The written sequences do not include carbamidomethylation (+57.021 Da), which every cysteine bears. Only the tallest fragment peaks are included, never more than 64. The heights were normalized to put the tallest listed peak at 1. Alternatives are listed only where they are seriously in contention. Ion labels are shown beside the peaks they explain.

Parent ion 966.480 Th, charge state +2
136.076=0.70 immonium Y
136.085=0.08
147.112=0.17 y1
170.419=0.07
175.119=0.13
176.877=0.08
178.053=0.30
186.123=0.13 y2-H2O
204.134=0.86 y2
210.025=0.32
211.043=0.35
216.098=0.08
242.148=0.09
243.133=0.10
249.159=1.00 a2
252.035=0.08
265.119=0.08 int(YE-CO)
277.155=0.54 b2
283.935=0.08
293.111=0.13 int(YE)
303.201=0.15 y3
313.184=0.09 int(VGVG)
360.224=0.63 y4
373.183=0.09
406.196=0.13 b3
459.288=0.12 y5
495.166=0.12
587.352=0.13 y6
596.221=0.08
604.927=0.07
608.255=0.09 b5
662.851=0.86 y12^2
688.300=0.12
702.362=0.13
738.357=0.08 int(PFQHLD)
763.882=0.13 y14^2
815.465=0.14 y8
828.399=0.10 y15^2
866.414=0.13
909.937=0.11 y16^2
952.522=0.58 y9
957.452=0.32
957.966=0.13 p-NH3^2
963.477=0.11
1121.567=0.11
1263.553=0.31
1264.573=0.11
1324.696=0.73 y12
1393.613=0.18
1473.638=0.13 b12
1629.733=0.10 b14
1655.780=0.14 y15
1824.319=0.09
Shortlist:
#1 IYESDPFQHLDQVGVGK [0.99]
Molecular formula: C87H130N22O28
Share of listed intensity explained: 69%
Cleavages seen: 12 of 16
Order not fixed by the main ion series: S4-D5, P6-Q8, L10-D11

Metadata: Conditions of this sample: organism: human gut metagenome; material: feces; clinical group: healthy; extract: protein fraction from sequential DNA/RNA/protein extraction, in-gel tryptic digest. The digesting enzyme was trypsin. The experiment used Q Exactive HF as its mass spectrometer.